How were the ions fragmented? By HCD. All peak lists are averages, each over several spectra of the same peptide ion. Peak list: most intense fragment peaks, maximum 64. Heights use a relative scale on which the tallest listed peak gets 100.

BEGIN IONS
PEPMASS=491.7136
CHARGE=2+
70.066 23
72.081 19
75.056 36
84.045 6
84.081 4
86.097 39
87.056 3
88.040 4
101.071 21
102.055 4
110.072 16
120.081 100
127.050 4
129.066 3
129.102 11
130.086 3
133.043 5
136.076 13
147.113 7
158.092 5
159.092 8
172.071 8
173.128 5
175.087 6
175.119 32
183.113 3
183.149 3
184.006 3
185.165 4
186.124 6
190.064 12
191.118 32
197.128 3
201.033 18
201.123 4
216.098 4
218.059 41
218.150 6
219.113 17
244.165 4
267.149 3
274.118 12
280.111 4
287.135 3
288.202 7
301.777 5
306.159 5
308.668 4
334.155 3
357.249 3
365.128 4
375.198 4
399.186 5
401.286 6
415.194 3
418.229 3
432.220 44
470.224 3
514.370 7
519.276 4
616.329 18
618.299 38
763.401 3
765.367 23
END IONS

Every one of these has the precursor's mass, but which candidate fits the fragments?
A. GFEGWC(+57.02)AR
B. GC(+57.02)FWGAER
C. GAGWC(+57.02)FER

Option: B; peptide: GC(+57.02)FWGAER. Matched b and y fragment ions: 1 for A, 7 for B and 3 for C.

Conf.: high, 99%
Assigned peaks: {"imm E-18": 84.045, "int. GA-28": 101.071, "imm E": 102.055, "imm F": 120.081, "int. GA": 129.066, "imm C(cam)": 133.043, "y1-17": 158.092, "imm W": 159.092, "y1": 175.119, "a2": 190.064, "b2": 218.059, "y2-17": 287.135, "int. FW-28": 306.159, "int. FW": 334.155, "b3": 365.128, "y3": 375.198, "y4-17": 415.194, "y4": 432.220, "y5": 618.299, "y6": 765.367}